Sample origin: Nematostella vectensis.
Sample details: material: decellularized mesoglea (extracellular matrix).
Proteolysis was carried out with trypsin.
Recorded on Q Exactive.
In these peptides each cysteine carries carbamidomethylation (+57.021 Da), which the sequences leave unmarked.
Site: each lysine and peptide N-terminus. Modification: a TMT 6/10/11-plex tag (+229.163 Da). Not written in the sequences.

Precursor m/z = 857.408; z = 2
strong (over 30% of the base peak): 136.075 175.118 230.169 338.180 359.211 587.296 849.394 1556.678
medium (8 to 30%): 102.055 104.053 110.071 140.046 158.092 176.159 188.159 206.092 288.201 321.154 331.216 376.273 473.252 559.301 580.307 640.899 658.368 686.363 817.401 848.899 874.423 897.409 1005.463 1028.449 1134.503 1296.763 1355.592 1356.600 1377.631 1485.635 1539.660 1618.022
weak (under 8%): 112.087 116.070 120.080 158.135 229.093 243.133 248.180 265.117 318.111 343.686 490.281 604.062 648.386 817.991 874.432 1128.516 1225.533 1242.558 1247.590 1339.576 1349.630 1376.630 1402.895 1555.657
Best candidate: ENNVMGMELEYR
Confidence: 99%
Modified residues: only the fixed ones | Formula: C69[13C]4H117N18[15N]O24S2 | Calculated mass: 1712.8065 Da | Matched intensity: 60% | Backbone bonds with an ion: 11 of 11 | Order taken from the database: none
Assignments: E immonium at 102.055, M immonium at 104.053, R-NH3 immonium at 112.087, Y immonium at 136.075, y1-NH3 at 158.092, y1 at 175.118, int NN at 229.093, whole tag at 230.169, int EL at 243.133, int GME at 318.111, y2-NH3 at 321.154, a1 at 331.216, y2 at 338.180, b1 at 359.211, b2 at 473.252, a3 at 559.301, y4 at 580.307, b3 at 587.296, a4 at 658.368, b4 at 686.363, b5 at 817.401, precursor-NH3(2+) at 848.899, b6 at 874.432, y7 at 897.409, b7 at 1005.463, y8 at 1028.449, b8 at 1134.503, b9 at 1247.590, y11 at 1355.592, b10 at 1376.630